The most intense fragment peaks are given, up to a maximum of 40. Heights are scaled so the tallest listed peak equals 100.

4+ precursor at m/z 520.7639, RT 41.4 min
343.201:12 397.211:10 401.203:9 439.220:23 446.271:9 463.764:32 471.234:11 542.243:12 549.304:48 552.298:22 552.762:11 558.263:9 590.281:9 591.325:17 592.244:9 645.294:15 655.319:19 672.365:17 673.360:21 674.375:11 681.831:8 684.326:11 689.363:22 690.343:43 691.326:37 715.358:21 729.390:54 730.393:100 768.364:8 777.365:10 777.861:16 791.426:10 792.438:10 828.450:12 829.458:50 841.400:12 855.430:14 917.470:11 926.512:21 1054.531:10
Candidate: TQIAIC[Propionamide]PNNHEVHIYEK (confident)
Chemical formula: C91H142N26O28S
Monoisotopic mass: 2079.0208 Da
Precursor mass error: +2.8 ppm
Share of listed intensity explained: 26%
Protein: Actin-related protein 2/3 complex subunit 1B (ARPC1B, O15143)
Position in protein: 21-37
Organism: Homo sapiens
Observed mass: 2079.026 Da
Order not shown by the fragments: T1-I3, A4-I5, P7-N9, E11-V12, Y15-K17
Annotation:
  343.201 b3
  397.211 b4-17
  439.220 y3
  552.298 y4
  681.831 y11-17^2
  684.326 b6-17
  689.363 y5
  690.343 y11^2
  768.364 y12-18^2
  777.365 y12^2
  777.861 y12^2 13C
  917.470 y7
  1054.531 y8

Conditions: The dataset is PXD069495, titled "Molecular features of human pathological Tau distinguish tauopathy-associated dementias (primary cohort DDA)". This one is from Homo sapiens. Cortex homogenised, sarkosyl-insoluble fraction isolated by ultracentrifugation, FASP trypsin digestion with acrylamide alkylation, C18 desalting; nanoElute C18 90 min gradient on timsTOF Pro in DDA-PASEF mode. Experimental condition: material: cerebral cortex; clinical group: chronic traumatic encephalopathy; extract: sarkosyl-insoluble fraction. Peptides were produced with trypsin as the protease. Analysis was carried out on timsTOF Pro.